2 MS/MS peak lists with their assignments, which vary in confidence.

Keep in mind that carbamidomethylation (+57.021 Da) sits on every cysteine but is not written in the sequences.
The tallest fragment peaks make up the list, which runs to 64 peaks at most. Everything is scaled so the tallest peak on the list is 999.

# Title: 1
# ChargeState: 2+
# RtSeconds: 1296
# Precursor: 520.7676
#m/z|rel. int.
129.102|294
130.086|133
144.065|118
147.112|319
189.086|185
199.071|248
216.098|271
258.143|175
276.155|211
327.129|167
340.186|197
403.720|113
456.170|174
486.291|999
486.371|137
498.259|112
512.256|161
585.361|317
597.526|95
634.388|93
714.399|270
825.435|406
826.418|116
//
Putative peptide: D(-18.01)TQEVPLEK (confidence 50%); DT(-18.01)QEVPLEK (confidence 40%)
Precursor neutral mass: 1039.521 Da
Assigned peaks, assuming the first: y1-H2O = 129.102, y1-NH3 = 130.086, y1 = 147.112, b2 = 199.071, y2-H2O = 258.143, y2 = 276.155, b3 = 327.129, int(PLE) = 340.186, b4 = 456.170, y4 = 486.291, precursor-NH3 2+ = 512.256, y5 = 585.361, y6 = 714.399, y7-NH3 = 825.435

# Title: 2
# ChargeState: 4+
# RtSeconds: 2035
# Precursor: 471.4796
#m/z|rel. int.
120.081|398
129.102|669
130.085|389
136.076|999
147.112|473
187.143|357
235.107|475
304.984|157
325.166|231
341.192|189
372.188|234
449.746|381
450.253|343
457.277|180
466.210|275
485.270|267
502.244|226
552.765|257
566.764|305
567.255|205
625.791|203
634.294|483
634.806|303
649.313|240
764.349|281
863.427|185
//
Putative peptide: KGADIMYTGT(-18.01)VDCWRK (confidence 80%); KGADIMYT(-18.01)GTVDCWRK (confidence 5%)
Precursor neutral mass: 1881.889 Da
Assigned peaks, assuming the first: b3-H2O 2+ = 120.081, y1-H2O = 129.102, y1-NH3 = 130.085, immonium Y = 136.076, y1 = 147.112, y4 2+ = 325.166, b4 = 372.188, a5 = 457.277, b5 = 485.270, y8 2+ = 502.244, y9 2+ = 552.765, y10-NH3 2+ = 625.791, y10 2+ = 634.294, y4 = 649.313, y5 = 764.349, y6 = 863.427

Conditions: organism=Homo sapiens. Recorded for this sample: extract: immunoprecipitate, in-gel tryptic digest. Protease: trypsin. The measurements used Orbitrap Exploris 480 as the mass spectrometer and HCD for fragmentation.